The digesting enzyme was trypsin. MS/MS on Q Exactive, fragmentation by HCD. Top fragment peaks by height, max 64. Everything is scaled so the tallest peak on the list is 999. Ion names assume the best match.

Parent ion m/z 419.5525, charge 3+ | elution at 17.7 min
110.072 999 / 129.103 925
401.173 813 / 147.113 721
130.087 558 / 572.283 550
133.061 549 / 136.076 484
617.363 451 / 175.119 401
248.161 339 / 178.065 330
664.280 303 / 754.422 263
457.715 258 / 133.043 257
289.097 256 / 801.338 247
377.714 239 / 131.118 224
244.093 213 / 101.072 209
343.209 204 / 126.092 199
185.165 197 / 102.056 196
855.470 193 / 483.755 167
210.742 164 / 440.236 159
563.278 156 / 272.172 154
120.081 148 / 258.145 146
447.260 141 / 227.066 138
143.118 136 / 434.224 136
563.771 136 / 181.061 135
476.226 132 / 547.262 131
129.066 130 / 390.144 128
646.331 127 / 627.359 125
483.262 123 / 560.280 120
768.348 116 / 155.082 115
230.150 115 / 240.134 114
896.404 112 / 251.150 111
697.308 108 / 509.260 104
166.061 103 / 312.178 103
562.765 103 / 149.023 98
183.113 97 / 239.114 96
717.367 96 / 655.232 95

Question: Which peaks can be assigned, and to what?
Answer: 147.11 y1 +K, 248.16 y2 +T, 447.26 y4 +AQ, 617.36 y6 +GL, 754.42 y7 +H, 377.71 y7²⁺, 855.47 y8 +T, 572.28 y10²⁺ +C[Carbamidomethyl]Q, 697.31 b6, 129.10 y1-H2O, 130.09 y1-NH3, 230.15 y2-H2O, 483.26 y9-H2O²⁺, 483.76 y9-NH3²⁺, 563.28 y10-H2O²⁺, 563.77 y10-NH3²⁺, 547.26 b10-NH3²⁺, 390.14 int. C[Carbamidomethyl]QT, 101.07 immonium Q, 110.07 immonium H, 133.04 immonium C(cam)

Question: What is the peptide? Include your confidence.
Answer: IC[Carbamidomethyl]QTHGLAQTK, near certain, 99%

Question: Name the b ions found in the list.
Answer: b6.

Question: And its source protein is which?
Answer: HU-CCDC81_euk_2 domain-containing protein (A0A1I8HV64), residues 86 to 96; it is shared, with other genes numbering 5.

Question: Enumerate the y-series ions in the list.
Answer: y1, y2, y4, y6, y7, y8 and y10.